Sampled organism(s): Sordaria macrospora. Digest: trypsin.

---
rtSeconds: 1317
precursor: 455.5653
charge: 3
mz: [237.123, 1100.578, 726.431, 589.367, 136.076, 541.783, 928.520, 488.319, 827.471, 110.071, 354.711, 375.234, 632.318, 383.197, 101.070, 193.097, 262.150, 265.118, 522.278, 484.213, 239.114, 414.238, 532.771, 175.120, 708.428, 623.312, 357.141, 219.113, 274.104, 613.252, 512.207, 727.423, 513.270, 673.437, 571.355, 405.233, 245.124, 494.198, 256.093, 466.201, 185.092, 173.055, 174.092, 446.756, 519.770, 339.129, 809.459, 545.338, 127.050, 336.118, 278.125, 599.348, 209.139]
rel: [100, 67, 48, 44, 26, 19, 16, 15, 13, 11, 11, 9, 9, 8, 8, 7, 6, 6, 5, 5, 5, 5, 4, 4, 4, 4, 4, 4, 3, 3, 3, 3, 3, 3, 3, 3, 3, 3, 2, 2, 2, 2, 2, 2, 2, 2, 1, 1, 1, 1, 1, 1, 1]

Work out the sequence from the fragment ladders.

The precursor has m/z 455.5653 and charge 3+, which gives a neutral mass of 1363.674 Da.

y-ion ladder, read starting at the C-terminus, from H2O plus a proton (19.018):
y1 175.120: +156.102 = R
y2 262.150: +87.030 = S
y3 375.234: +113.084 = L/I
y4 488.319: +113.085 = L/I
y5 589.367: +101.048 = T
y6 726.431: +137.064 = H
y7 827.471: +101.040 = T
y8 928.520: +101.049 = T
y10 1100.578: +172.058 = a gap that fits D + G (order open)
From the last y ion to the intact peptide (MH+): 264.10 = a gap that fits T + Y (order open)

Partial sequence: (264.10 Da)(172.058 Da)TTHTLLSR. L = Leu or Ile.

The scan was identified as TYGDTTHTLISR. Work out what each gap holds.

264.10: TY, 264.111 by calculation
172.058: GD, 172.048 by calculation
Peptide mass: 1363.673 Da (calculated).

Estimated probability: 0.99
Interpreted peaks:
175.12 y1
262.15 y2
375.23 y3
488.32 y4
589.37 y5
726.43 y6
827.47 y7
414.24 y7++
928.52 y8
522.28 y9++
1100.58 y10
632.32 y11++
265.12 b2
245.12 y2-NH3
571.36 y5-H2O
354.71 y6-H2O++
809.46 y7-H2O
405.23 y7-H2O++
513.27 y9-H2O++
541.78 y10-H2O++
623.31 y11-H2O++
237.12 a2
173.06 int(GD)
239.11 int(TH)
256.09 int(GDT-H2O)
274.10 int(GDT)
336.12 int(YGD)
110.07 imm(H)
136.08 imm(Y)